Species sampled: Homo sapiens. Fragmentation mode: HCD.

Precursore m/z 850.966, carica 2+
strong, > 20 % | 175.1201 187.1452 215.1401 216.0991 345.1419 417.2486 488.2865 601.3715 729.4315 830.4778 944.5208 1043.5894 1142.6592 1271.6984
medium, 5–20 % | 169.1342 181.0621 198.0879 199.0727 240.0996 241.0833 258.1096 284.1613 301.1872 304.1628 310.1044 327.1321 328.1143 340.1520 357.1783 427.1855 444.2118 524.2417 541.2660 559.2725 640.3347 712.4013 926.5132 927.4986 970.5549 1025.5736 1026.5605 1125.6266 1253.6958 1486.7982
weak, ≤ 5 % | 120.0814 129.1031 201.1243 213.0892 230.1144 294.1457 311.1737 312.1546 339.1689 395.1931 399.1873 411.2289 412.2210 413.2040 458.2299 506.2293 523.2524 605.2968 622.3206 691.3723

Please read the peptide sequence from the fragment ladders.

The precursor at m/z 850.966, charge 2+, has a neutral mass of 1699.917 Da.

y ions, from the C-terminus, starting at water plus a proton (19.018):
y1 175.1201: +156.1023 = R
y2 304.1628: +129.0427 = E
y3 417.2486: +113.0858 = L/I
y4 488.2865: +71.0379 = A
y5 601.3715: +113.0850 = L/I
y6 729.4315: +128.0600 = Q
y7 830.4778: +101.0463 = T
y8 944.5208: +114.0430 = N
y9 1043.5894: +99.0686 = V
y10 1142.6592: +99.0698 = V
y11 1271.6984: +129.0392 = E
y13 1486.7982: +215.0998 = a gap that could be N + T, or Q + S
Beyond the last y ion, up to the whole peptide (MH+): 214.13 = a gap that could be L/I + T

Stepping through the b ions from the N-terminus, beginning from a proton (1.007):
b2 215.1401: +214.1328 = a gap that could be L/I + T
b ion 559.2725: +344.1324 = a stretch that the mass alone does not identify

These steps get as far as <gap 214.1328><gap 215.0998>EVVNTQLALER, leaving the gaps open. Read L as L or I.

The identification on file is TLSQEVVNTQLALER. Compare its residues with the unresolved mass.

TL weighs 214.132, for the gap of 214.1328.
SQ weighs 215.091, for the gap of 215.0998.
Calculated mass 1699.910 Da; observed 1699.917 Da.

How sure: 99%
Marked peaks:
175.1201,y1
187.1452,a2
198.0879,internal SQ-H2O
201.1243,internal LS
215.1401,b2
216.0991,internal SQ
230.1144,internal TQ
240.0996,internal QE-H2O
258.1096,internal QE
284.1613,b3-H2O
304.1628,y2
327.1321,internal SQE-H2O
339.1689,internal QEV-H2O
345.1419,internal SQE
357.1783,internal QEV
412.2210,b4-H2O
413.2040,b4-NH3
417.2486,y3
444.2118,internal SQEV
458.2299,internal LSQE
488.2865,y4
541.2660,b5-H2O
559.2725,b5
601.3715,y5
640.3347,b6-H2O
691.3723,y12-H2O²⁺
712.4013,y6-NH3
729.4315,y6
830.4778,y7
926.5132,y8-H2O
927.4986,y8-NH3
944.5208,y8
1025.5736,y9-H2O
1026.5605,y9-NH3
1043.5894,y9
1125.6266,y10-NH3
1142.6592,y10
1253.6958,y11-H2O
1271.6984,y11
1486.7982,y13